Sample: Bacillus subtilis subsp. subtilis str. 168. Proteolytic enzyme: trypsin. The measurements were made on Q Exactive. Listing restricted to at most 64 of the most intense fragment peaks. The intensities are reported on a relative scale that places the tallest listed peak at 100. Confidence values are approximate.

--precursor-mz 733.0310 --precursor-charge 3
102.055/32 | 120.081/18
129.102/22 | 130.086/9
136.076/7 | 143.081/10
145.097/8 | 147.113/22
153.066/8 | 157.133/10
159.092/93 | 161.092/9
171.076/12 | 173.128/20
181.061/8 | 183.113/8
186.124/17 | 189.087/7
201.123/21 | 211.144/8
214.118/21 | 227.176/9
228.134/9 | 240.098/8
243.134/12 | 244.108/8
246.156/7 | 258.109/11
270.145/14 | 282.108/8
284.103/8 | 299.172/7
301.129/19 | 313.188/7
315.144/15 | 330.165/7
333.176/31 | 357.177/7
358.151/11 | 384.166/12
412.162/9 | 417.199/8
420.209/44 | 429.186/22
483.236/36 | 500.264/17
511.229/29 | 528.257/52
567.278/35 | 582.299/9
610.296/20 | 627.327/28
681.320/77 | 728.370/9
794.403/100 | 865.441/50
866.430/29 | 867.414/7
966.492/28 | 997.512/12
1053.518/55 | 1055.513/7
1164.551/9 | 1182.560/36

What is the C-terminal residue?
It is lysine (K).

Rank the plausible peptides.
AGWNVVTSSIESTALNFSGEK, probability 99%

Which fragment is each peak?
102.055 imm. E, 120.081 imm. F, 129.102 y(1)-H2O, 130.086 y(1)-NH3, 147.113 y(1), 159.092 imm. W, 161.092 internal TS-CO, 171.076 internal TS-H2O, 173.128 internal VT-CO, 183.113 internal VT-H2O, 186.124 internal NV-CO, 189.087 internal TS, 201.123 internal VT, 214.118 internal NV, 228.134 internal LN, 243.134 internal IE, 244.108 internal GW, 299.172 internal ALN, 301.129 internal WN, 313.188 internal NVV, 315.144 b(3), 330.165 internal SIE, 333.176 y(3), 358.151 internal GWN, 412.162 b(4)-NH3, 417.199 internal SSIE, 420.209 y(4), 429.186 b(4), 500.264 a(5), 511.229 b(5)-NH3, 528.257 b(5), 567.278 y(5), 610.296 b(6)-NH3, 627.327 b(6), 681.320 y(6), 728.370 b(7), 794.403 y(7), 865.441 y(8), 966.492 y(9), 997.512 b(10)-H2O, 1053.518 y(10), 1164.551 y(11)-H2O, 1182.560 y(11)

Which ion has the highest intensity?
The ion y(7) gives the peak at m/z 794.403; it corresponds to the last 7 residues (LNFSGEK), charge 1+.

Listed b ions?
b3, b4, b5, b6 and b7.

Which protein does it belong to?
N-acetyl-S-(2-succino)cysteine monooxygenase (scmK, P54950), residues 122 to 142.

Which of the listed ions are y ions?
y1, y3, y4, y5, y6, y7, y8, y9, y10 and y11.